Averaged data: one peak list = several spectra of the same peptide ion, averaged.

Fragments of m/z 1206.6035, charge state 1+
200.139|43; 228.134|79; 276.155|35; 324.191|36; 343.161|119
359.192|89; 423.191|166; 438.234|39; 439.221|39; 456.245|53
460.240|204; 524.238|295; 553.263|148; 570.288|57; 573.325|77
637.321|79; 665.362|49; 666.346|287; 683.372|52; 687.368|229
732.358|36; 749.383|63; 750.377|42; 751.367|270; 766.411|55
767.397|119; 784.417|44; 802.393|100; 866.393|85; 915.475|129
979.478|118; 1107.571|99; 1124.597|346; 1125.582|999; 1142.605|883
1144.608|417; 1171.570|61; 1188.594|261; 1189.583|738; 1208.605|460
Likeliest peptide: QVLDNLTM[Oxidation]EK
ID confidence: 0.99
Also possible: none in contention
Modified residues: oxidation on M8; Molecular formula: C50H87N13O19S; Calculated monoisotopic mass: 1205.5962 Da; Intensity explained: 65%; Cleavages seen: 7 of 9; Protein: Keratin, type I cytoskeletal 9 (KRT9, P35527); Residues: 262-271; Species: Homo sapiens; Residues whose order the peaks leave open: Q1-V2, E9-K10
Fragment annotation: 200.139: a2, 228.134: b2, 276.155: y2, 343.161: internal LDN, 359.192: y3-CH4SO, 423.191: y3, 456.245: b4, 460.240: y4-CH4SO, 524.238: y4, 553.263: b5-NH3, 570.288: b5, 573.325: y5-CH4SO, 637.321: y5, 665.362: b6-H2O, 666.346: b6-NH3, 683.372: b6, 687.368: y6-CH4SO, 751.367: y6, 766.411: b7-H2O, 767.397: b7-NH3, 784.417: b7, 802.393: y7-CH4SO, 866.393: y7, 915.475: y8-CH4SO, 979.478: y8, 1142.605: parent-CH4SO, 1188.594: parent-H2O, 1189.583: parent-NH3

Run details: Biological source: Homo sapiens. Acquired with HCD fragmentation.